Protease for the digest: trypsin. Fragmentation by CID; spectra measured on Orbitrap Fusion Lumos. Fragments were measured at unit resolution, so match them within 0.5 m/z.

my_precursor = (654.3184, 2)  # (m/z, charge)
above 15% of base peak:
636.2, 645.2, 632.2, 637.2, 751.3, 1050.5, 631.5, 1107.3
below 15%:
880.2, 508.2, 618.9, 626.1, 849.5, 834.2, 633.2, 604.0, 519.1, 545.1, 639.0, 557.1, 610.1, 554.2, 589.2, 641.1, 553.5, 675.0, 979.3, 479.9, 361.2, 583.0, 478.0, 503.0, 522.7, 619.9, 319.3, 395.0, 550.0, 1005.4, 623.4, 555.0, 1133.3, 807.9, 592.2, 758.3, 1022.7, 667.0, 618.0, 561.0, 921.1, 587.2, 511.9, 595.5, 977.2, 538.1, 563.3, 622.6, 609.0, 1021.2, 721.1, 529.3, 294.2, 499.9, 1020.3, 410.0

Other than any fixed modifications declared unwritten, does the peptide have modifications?
No, none to report.

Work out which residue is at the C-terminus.
K, lysine.

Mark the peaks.
m/z 519.1: y5
m/z 632.2: y6 +I
m/z 834.2: y8 +DS
m/z 1020.3: y10 +GE
m/z 1107.3: y11 +S
m/z 554.2: y11++
m/z 589.2: b6
m/z 645.2: precursor-H2O++
m/z 633.2: y6 isotope

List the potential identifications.
VTSGEDSITVDGK
Estimated confidence: 98%

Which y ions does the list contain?
y5, y6, y8, y10 and y11.

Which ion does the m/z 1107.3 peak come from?
m/z 1107.3: y11, the last 11 residues (SGEDSITVDGK), charge 1+.

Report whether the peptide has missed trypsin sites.
No, none.

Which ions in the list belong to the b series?
b6.